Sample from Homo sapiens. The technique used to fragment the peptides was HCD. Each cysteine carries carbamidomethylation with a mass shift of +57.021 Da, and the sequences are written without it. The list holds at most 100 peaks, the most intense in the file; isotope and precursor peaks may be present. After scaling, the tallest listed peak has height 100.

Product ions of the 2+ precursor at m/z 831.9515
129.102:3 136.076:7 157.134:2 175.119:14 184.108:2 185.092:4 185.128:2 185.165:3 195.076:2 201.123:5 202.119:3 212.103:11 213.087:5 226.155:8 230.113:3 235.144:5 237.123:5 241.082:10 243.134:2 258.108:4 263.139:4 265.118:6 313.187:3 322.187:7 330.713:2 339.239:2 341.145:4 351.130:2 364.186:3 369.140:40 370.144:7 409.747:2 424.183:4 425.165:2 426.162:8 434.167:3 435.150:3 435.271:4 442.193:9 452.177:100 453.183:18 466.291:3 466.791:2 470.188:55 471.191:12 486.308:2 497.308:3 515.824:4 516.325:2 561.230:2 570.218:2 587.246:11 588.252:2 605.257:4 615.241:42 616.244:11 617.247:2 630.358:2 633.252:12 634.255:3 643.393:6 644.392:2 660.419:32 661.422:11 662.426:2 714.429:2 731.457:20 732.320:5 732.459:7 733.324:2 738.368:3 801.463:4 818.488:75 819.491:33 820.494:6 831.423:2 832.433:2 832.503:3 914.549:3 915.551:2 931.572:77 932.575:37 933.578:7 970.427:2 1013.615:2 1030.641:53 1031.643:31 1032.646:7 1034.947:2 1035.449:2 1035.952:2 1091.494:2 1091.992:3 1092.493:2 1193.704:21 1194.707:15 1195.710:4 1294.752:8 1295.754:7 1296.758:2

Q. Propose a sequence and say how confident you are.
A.
* [-17.0265]-QEQTYVISAPKIFR (confidence 99%)

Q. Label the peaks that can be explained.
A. 175.12 y1, 322.19 y2, 435.27 y3, 660.42 y5, 731.46 y6, 818.49 y7, 409.75 y7^2, 931.57 y8, 466.29 y8^2, 1030.64 y9, 515.82 y9^2, 1193.70 y10, 1294.75 y11, 241.08 b2, 369.14 b3, 470.19 b4, 633.25 b5, 732.32 b6, 643.39 y5-NH3, 714.43 y6-NH3, 801.46 y7-NH3, 914.55 y8-NH3, 1013.62 y9-NH3, 351.13 b3-H2O, 452.18 b4-H2O, 615.24 b5-H2O, 213.09 a2, 341.15 a3, 442.19 a4, 605.26 a5, 201.12 int(IS), 202.12 int(QT-CO), 212.10 int(QT-H2O), 226.16 int(PK), 230.11 int(QT), 235.14 int(YV-CO), 237.12 int(TY-CO), 258.11 int(EQ), 263.14 int(YV), 265.12 int(TY), 339.24 int(PKI), 364.19 int(TYV), 486.31 int(PKIF), 136.08 Imm-Y, 370.14 b3 iso1, 453.18 b4-H2O iso1, 466.79 y8^2 iso1, 471.19 b4 iso1, 516.33 y9^2 iso1, 616.24 b5-H2O iso1, 617.25 b5-H2O iso2, 634.26 b5 iso1, 644.39 y5-NH3 iso1, 661.42 y5 iso1, 662.43 y5 iso2, 732.46 y6 iso1, 733.32 b6 iso1, 819.49 y7 iso1, 820.49 y7 iso2, 915.55 y8-NH3 iso1, 932.58 y8 iso1, 933.58 y8 iso2, 1031.64 y9 iso1, 1032.65 y9 iso2, 1194.71 y10 iso1, 1195.71 y10 iso2, 1295.75 y11 iso1, 1296.76 y11 iso2

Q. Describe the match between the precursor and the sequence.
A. The m/z should be 831.9461 in theory, so the error is +6.5 ppm.

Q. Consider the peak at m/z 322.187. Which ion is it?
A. m/z 322.187 is identified as y2, representing the last 2 residues (FR), charge 1+.

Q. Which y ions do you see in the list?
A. y1, y2, y3, y5, y6, y7, y8, y9, y10 and y11.